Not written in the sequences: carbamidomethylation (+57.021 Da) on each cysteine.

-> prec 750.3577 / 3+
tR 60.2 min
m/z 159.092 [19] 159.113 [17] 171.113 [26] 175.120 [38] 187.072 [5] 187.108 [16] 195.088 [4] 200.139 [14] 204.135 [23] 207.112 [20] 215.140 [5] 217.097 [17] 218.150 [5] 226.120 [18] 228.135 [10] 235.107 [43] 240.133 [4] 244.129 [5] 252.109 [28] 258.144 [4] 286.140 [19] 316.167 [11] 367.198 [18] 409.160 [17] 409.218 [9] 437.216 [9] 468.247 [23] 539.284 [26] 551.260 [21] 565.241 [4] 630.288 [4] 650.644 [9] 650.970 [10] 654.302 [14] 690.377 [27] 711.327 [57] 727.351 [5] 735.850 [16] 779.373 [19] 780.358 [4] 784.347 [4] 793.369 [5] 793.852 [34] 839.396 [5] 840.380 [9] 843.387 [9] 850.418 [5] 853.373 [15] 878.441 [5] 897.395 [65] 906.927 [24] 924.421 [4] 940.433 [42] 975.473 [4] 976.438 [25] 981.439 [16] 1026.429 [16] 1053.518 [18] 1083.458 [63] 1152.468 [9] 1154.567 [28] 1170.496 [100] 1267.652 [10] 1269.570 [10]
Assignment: LGEHNIDVLEGNEQFINAAK with a potassium ion in place of a proton (+37.956 Da); the site is not settled
Reliability: 40%
Could also be: none close
Ion assignments:
b2: 171.11
y2-H2O: 200.14
y2: 218.15
a4: 409.22
b4: 437.22
b5: 551.26
y17^3: 650.64
y13-NH3^2: 727.35
y13^2: 735.85
b7: 779.37
y14-H2O^2: 784.35
y14^2: 793.37
b14^2: 793.85
b8: 878.44
y16^2: 906.93
y17^2: 975.47

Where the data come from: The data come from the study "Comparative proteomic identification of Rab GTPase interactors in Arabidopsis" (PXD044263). The sample material stems from Arabidopsis thaliana. The sample: strain: Col-0; material: roots; treatment: naphthyl acetic acid; dose: 5 µM; time: 3 days after treatment (17 days growth); medium: 0.3x Murashige and Skoog, 1% sucrose, liquid; extract: anti-GFP co-immunoprecipitation of crosslinked microsomes. The enzyme used for digestion was trypsin. Run on Q Exactive.